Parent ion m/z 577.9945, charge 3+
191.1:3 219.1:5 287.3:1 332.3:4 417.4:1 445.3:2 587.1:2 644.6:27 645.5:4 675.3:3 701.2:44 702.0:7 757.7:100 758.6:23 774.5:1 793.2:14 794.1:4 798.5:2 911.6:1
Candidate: FALLDDVRETLGAALK
Probability: 0.99
Other candidates: none
Formula: C78H130N20O24; Monoisotopic mass: 1730.9567 Da; Precursor error: +2.9 ppm; Share of listed intensity explained: 83%; Backbone bonds with an ion: 7 of 15; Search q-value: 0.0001; Source protein: Uncharacterized protein (B9G79_11670, A0A1Z3N9Q2); Residues: 159-174; Organism: Bdellovibrio bacteriovorus; Order taken from the database: R8-K16
Peak identities: 587.1 = y11 2+, 644.6 = y12 2+, 701.2 = y13 2+, 757.7 = y14 2+, 793.2 = y15 2+, 219.1 = b2, 332.3 = b3, 445.3 = b4, 675.3 = b6, 774.5 = b7, 191.1 = a2

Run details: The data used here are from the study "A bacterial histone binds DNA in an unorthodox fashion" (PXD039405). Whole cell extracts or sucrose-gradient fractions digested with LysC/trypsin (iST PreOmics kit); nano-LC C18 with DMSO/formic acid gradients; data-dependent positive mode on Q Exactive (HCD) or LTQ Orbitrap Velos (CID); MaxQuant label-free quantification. Sample details: organism: Bdellovibrio bacteriovorus; material: cells; extract: sucrose gradient top fraction (soluble cytosolic proteins); method: LTQ Orbitrap Velos, CID, 120 min stepped gradient. The digestion used trypsin. Fragmented using CID. Fragment masses are of low resolution, good to about 0.5 m/z.